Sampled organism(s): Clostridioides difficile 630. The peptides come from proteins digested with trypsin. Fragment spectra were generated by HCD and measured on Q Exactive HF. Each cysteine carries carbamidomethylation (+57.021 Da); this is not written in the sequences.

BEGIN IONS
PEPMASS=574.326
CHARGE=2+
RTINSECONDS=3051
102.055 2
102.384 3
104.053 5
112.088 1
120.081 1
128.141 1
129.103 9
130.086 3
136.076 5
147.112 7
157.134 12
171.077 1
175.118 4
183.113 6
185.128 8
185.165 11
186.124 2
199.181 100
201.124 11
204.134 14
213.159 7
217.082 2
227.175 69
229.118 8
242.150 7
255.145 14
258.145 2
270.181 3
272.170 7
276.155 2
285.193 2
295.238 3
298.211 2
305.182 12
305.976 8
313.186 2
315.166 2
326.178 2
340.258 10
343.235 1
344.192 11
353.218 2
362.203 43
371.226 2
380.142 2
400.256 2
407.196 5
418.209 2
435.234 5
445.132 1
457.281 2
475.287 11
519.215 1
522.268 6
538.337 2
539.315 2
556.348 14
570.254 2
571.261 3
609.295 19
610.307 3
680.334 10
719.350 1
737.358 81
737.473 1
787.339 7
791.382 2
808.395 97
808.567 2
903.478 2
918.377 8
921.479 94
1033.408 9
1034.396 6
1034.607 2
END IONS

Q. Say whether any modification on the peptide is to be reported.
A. No.

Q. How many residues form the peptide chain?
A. It has 11 residues.

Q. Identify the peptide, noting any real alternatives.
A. LIIAGASSYPR, probability 0.99

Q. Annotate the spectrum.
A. 112.088 is R-NH3 immonium; 136.076 is Y immonium; 157.134 is IA-CO internal; 175.118 is y1; 185.128 is IA internal; 199.181 is a2; 227.175 is b2; 242.150 is IAG internal; 255.145 is y2-NH3; 272.170 is y2; 298.211 is IIA internal; 313.186 is IAGA internal; 340.258 is b3; 418.209 is y3-NH3; 435.234 is y3; 522.268 is y4; 609.295 is y5; 680.334 is y6; 719.350 is y7-H2O; 737.358 is y7; 808.395 is y8; 903.478 is y9-H2O; 921.479 is y9

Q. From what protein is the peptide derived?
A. 2-methylserine hydroxymethyltransferase (glyA1, Q183S3), residues 167 to 177.

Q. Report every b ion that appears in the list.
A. b2 and b3.

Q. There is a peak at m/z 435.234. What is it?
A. The peak at m/z 435.234 belongs to y3, i.e. the last 3 residues (YPR), charge 1+.

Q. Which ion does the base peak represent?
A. m/z 199.181 corresponds to a2, i.e. the first 2 residues (LI), charge 1+, minus CO.